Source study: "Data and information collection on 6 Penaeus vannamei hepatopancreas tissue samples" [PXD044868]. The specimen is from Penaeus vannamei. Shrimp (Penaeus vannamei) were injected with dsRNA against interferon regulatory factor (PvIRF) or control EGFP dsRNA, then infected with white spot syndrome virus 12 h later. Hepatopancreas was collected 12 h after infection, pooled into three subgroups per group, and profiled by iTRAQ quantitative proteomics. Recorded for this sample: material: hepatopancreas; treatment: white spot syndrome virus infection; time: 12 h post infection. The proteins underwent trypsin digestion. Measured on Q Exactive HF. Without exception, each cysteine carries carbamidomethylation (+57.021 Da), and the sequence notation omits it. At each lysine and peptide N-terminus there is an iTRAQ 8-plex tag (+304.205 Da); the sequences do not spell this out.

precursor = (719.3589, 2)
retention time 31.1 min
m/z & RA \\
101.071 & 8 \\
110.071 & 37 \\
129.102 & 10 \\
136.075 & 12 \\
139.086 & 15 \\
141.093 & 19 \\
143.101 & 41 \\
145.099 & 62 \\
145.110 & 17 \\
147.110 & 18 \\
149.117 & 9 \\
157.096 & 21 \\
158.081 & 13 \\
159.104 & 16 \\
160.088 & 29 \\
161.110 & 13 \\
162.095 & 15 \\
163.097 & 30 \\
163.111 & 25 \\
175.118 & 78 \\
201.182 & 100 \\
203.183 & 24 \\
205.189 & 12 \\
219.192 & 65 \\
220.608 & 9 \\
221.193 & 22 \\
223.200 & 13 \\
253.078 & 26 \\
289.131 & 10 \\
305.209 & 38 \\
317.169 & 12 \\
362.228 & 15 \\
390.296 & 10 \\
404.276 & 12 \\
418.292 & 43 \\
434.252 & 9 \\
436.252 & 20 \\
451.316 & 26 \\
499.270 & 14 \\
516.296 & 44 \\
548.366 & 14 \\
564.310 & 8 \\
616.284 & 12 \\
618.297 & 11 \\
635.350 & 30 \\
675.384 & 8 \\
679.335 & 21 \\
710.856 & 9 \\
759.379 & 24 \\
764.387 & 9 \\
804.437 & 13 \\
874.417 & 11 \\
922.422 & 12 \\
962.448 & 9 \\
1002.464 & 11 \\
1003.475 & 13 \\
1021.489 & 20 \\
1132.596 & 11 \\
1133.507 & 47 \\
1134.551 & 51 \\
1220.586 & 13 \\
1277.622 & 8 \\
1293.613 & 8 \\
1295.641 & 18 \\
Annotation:
101.071 → imm Q
175.118 → y(1)
289.131 → y(2)-NH3
436.252 → b(1)
499.270 → y(4)-NH3
516.296 → y(4)
564.310 → b(2)
679.335 → b(3)
759.379 → y(6)
922.422 → b(5)
1002.464 → y(8)
1003.475 → y(8) M+1
Ranking:
1. MQDNEPLMR 99%
PTMs: only the fixed ones | Formula: C52[13C]7H100N17[15N]O19S2 | Precursor mass error: -1.8 ppm | Matched intensity: 19% | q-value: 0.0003 | Residues whose order the peaks leave open: N4-E5, P6-M8